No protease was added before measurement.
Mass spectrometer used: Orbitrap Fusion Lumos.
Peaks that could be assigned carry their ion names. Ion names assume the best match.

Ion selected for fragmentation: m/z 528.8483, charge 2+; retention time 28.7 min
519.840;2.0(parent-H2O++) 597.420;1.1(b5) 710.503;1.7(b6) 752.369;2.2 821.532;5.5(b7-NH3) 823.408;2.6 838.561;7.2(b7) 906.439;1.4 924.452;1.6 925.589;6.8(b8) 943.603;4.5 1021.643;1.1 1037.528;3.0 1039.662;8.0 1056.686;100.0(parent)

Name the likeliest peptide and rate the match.
KLRAKLQSL (prob. 0.90) or IKAKRIQLS (prob. 0.10)
Different peptides fit this precursor.

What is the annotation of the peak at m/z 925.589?
The peak at m/z 925.589 comes from b8, that is, the first 8 residues (KLRAKLQS), charge 1+.

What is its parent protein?
Sperm-associated antigen 5 (SPAG5, Q96R06), residues 552 to 560.

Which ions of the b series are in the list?
b5, b6, b7 and b8.

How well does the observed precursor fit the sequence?
Theory gives m/z 528.8480; the error is then +0.5 ppm.